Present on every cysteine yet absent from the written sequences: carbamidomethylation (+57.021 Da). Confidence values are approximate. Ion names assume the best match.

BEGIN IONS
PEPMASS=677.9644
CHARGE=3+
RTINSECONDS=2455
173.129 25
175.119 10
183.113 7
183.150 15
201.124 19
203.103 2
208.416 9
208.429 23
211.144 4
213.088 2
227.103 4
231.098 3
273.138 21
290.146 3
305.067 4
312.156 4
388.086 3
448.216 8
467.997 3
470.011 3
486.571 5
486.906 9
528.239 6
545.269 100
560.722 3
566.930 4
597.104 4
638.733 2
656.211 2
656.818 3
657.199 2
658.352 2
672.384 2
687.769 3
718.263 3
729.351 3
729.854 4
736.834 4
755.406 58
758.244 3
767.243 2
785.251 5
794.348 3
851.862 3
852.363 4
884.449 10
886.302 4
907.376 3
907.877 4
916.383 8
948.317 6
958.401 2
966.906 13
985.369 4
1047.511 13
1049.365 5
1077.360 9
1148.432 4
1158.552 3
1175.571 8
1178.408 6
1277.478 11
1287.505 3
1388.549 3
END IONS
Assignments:
ion	m/z
a2	173.129
y1	175.119
b2-H2O	183.113
int PI-CO	183.150
b2	201.124
int TE-CO	203.103
int PI	211.144
int TE-H2O	213.088
int EP	227.103
int TE	231.098
y5^2	273.138
b3-H2O	312.156
y4	448.216
y5-NH3	528.239
y5	545.269
y11^2	656.818
y6	658.352
b11^2	687.769
y12^2	736.834
y7	755.406
y13^2	794.348
y14^2	851.862
y14^2+i	852.363
y8	884.449
y15-H2O^2	907.376
y15-NH3^2	907.877
y15^2	916.383
y16-NH3^2	958.401
y16^2	966.906
b8	985.369
y9	1047.511
b9	1148.432
y10-NH3	1158.552
y10	1175.571
b10	1277.478
Peptide candidates:
1. VTEDDCHQYEPIPGSER [99%]
Chemical formula: C84H126N24O33S | Precursor error: +3.6 ppm | Backbone bonds with an ion: 14 of 16 | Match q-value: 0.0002 | Protein match: Complement component C8 alpha chain (C8a, Q8K182) | Location: 135-151 | Neutral mass: 2030.871 Da

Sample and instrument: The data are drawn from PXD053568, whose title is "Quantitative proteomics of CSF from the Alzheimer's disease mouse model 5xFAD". In terms of species, the sample is from Mus musculus. Conditions of this sample: material: cerebrospinal fluid. Digestion was done with trypsin. Instrument: Q Exactive HF (fragmentation by HCD).